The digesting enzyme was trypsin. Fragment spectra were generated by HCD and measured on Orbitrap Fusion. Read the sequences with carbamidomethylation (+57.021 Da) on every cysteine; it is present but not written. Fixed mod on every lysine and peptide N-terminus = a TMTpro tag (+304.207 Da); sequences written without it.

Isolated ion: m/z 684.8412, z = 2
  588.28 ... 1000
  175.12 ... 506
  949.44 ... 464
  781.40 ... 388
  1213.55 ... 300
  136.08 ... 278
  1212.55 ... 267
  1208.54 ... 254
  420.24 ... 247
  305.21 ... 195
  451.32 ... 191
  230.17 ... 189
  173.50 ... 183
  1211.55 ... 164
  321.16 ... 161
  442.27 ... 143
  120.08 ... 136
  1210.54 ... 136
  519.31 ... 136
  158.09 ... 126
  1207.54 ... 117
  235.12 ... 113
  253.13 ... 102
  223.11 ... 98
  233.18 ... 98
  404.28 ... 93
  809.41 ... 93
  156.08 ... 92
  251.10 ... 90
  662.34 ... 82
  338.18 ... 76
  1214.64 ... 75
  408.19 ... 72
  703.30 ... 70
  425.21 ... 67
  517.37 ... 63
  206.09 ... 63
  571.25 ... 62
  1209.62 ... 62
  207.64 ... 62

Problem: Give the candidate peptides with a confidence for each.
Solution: DVFDYSYR (prob. 0.99)

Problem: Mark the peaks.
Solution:
F immonium 120.08
Y immonium 136.08
y1-NH3+ 158.09
y1+ 175.12
int YS-CO 223.11
int YS 251.10
whole tag 305.21
y2-NH3+ 321.16
y2+ 338.18
y3-NH3+ 408.19
b1+ 420.24
y3+ 425.21
b2+ 519.31
y4-NH3+ 571.25
y4+ 588.28
y5+ 703.30
b4+ 781.40
y7+ 949.44

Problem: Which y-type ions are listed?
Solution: y1, y2, y3, y4, y5 and y7.

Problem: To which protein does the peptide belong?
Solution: Sorting nexin 25 (Snx25, A0A8I5ZS17), residues 153 to 160.

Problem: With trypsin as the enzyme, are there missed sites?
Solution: Zero missed sites.